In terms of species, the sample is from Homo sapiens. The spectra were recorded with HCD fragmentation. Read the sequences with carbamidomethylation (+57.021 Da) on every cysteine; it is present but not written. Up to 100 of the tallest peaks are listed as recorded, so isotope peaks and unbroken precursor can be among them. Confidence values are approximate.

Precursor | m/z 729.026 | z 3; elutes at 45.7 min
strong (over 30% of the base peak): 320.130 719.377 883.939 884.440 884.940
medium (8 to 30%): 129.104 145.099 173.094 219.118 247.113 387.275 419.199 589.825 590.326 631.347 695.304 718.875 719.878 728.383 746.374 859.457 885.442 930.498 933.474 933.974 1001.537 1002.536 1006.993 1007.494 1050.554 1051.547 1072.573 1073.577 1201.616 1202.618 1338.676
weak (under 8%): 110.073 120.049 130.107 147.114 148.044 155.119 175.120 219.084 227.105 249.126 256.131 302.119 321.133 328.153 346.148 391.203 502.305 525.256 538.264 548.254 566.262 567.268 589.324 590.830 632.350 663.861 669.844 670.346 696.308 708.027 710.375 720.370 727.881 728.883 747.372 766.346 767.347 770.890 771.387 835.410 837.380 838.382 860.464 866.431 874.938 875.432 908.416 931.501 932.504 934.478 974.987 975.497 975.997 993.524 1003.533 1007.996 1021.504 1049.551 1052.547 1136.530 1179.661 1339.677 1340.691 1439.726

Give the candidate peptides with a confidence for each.
TAM(+15.99)VPETTHEAAAIDEDVLR (confidence 99%)

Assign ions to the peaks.
175.12  y_1 +R
387.28  y_3 +VL
502.31  y_4 +D
631.35  y_5 +E
746.37  y_6 +D
859.46  y_7 +I
930.50  y_8 +A
1001.54  y_9 +A
1072.57  y_10 +A
1201.62  y_11 +E
1338.68  y_12 +H
669.84  y_12^2
1439.73  y_13 +T
720.37  y_13^2
770.89  y_14^2 +T
835.41  y_15^2 +E
883.94  y_16^2 +P
933.47  y_17^2 +V
1006.99  y_18^2 +M(+15.99)
173.09  b_2 +TA
320.13  b_3 +M(+15.99)
419.20  b_4 +V
874.94  y_16-H2O^2
974.99  y_18-CH4SO^2
256.13  b_3-CH4SO
302.12  b_3-H2O
145.10  a_2
391.20  a_4
219.08  int(AM(+15.99))
219.12  int(M(+15.99)V-CO)
227.11  int(PE)
247.11  int(M(+15.99)V)
328.15  int(PET)
566.26  int(PETTH)
695.30  int(PETTHE)
110.07  imm(H)
321.13  b_3 13C
567.27  int(PETTH) 13C
632.35  y_5 13C
670.35  y_12^2 13C
696.31  int(PETTHE) 13C
747.37  y_6 13C
771.39  y_14^2 13C
860.46  y_7 13C
884.44  y_16^2 13C
884.94  y_16^2 13C2
885.44  y_16^2 13C3
931.50  y_8 13C
932.50  y_8 13C2
933.97  y_17^2 13C
934.48  y_17^2 13C2
975.50  y_18-CH4SO^2 13C
976.00  y_18-CH4SO^2 13C2
1002.54  y_9 13C
1003.53  y_9 13C2
1007.49  y_18^2 13C
1008.00  y_18^2 13C2
1073.58  y_10 13C
1202.62  y_11 13C
1339.68  y_12 13C
1340.69  y_12 13C2

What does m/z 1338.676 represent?
m/z: 1338.676 | Ion: y_12 | Description: the last 12 residues (HEAAAIDEDVLR), charge 1+